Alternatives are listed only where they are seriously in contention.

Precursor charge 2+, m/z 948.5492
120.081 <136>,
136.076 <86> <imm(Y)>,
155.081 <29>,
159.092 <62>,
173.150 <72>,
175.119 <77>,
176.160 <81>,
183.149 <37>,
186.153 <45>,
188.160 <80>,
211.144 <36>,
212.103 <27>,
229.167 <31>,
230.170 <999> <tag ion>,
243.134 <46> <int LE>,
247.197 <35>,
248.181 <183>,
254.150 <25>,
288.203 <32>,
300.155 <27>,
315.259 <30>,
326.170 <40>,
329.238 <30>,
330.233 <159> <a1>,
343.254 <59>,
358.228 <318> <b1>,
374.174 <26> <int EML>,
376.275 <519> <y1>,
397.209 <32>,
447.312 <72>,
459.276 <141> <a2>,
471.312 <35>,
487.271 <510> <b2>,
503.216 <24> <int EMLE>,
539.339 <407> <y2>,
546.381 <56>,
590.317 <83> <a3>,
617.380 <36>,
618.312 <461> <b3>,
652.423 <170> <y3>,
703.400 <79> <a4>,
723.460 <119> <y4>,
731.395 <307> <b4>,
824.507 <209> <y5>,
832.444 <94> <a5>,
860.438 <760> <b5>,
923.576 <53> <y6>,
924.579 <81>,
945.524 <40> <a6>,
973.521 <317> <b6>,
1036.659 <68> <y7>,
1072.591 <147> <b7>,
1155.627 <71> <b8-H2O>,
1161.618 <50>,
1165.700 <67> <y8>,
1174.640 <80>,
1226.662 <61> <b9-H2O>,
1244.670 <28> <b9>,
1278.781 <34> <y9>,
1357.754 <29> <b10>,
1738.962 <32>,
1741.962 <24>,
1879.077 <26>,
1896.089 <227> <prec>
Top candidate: (+229.16)-QEMLEIVTAIYK(+229.16)
Confidence: very strong, 99%
Cleavages seen: 11 of 11
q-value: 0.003
Neutral mass: 1895.084 Da
Order not shown by the fragments: none

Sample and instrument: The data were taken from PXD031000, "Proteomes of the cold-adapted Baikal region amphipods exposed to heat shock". Sample conditions: organism: Eulimnogammarus verrucosus; material: whole body; mixed conditions: heat shock (24.6 °C, 24 h), control 6 °C before and after exposition, pooled reference. Proteins were proteolysed with trypsin. Mass spectrometer used: Q Exactive. Where isotope peaks gave a fragment's charge, it was converted to its singly charged m/z.